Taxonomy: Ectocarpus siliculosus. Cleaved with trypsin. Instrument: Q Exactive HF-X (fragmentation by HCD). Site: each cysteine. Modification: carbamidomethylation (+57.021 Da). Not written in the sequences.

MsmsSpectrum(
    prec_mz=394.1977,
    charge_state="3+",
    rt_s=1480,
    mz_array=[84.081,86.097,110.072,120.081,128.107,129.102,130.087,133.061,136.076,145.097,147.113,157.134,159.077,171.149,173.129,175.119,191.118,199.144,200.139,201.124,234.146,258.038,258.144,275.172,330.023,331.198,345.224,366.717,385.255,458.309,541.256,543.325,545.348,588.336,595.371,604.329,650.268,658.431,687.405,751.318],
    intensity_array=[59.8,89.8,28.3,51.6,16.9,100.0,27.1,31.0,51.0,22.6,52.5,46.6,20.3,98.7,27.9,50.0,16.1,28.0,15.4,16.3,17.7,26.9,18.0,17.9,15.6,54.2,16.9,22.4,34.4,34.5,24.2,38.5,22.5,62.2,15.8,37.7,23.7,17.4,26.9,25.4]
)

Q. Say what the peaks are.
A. 147.113 = y1; 234.146 = y2; 331.198 = y3; 541.256 = y9^2+; 201.124 = b2; 129.102 = y1-H2O; 130.087 = y1-NH3; 173.129 = a2; 84.081 = immonium K-NH3; 120.081 = immonium F

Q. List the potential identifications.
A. VTAFCRDPSK - near certain, 99%

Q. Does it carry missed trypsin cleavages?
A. Uncut after R6; total 1.